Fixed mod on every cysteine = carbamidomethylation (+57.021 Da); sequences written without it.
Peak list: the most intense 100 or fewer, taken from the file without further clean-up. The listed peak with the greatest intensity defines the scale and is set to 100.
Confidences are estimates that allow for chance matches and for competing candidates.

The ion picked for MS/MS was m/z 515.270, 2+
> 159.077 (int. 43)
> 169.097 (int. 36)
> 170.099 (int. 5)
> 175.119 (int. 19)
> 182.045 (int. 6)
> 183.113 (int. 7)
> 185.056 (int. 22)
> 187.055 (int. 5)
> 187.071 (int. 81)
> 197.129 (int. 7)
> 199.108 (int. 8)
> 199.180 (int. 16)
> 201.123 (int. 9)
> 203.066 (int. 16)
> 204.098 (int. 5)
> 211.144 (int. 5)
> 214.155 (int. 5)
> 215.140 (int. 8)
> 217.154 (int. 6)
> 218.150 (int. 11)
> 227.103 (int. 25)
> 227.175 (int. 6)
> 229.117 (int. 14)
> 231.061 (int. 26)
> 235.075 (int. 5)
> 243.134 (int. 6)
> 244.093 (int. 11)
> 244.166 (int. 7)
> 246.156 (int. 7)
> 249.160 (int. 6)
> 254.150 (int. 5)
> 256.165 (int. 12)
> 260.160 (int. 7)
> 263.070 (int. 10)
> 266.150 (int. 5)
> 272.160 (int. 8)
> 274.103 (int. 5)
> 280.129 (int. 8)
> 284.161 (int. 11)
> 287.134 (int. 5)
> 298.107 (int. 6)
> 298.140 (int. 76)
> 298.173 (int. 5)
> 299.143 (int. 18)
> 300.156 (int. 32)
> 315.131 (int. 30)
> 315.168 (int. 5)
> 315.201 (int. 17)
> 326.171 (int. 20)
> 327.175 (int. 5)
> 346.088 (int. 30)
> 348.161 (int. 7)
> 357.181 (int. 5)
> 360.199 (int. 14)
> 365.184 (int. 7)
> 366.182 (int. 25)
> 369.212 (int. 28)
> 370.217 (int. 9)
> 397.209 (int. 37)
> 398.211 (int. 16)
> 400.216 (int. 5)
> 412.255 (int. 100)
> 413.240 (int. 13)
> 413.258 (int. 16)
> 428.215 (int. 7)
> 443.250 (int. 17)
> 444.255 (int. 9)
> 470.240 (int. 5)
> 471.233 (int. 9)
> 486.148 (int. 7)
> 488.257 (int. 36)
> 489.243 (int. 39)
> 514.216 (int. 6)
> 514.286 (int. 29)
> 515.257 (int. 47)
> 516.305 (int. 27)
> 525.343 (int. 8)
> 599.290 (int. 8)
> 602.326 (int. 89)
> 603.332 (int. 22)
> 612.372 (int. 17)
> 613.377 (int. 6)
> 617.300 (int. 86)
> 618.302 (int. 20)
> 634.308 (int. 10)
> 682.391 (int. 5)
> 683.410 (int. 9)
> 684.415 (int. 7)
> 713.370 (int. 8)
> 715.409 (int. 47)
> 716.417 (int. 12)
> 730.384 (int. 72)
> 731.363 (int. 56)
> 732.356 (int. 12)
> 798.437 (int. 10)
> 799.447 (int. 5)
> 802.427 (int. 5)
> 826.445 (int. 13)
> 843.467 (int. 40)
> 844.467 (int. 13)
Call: ADQIIENAR - firm, 99%
Chemical formula: C42H72N14O16 | Calculated mass: 1028.5251 Da | Matched intensity: 27% | Cleavages seen: 7 of 8 | Protein match: ATP synthase subunit b (atpF, O67525) | Residues: 76-84 | Neutral mass: 1028.525 Da | Order not fixed by the main ion series: A1-D2
Peak assignments:
159.077 → a2+
175.119 → y1+
187.071 → b2+
246.156 → y2+
287.134 → a3+
298.107 → b3-NH3+
315.131 → b3+
360.199 → y3+
400.216 → a4+
428.215 → b4+
471.233 → y4-H2O+
489.243 → y4+
602.326 → y5+
603.332 → y5+ 13C
715.409 → y6+
716.417 → y6+ 13C
826.445 → y7-NH3+
843.467 → y7+
844.467 → y7+ 13C

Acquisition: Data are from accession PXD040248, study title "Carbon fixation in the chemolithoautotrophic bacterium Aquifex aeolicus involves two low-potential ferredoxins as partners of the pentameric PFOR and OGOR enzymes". The sample was taken from Aquifex aeolicus. Sample conditions: strain: VF5; material: cells; medium: SME mineral medium with thiosulfate under H2/CO2; time: late exponential phase; extract: total protein extract (5% SDS), S-Trap digestion. The enzyme used for digestion was trypsin. Data were collected with HCD fragmentation on Q Exactive.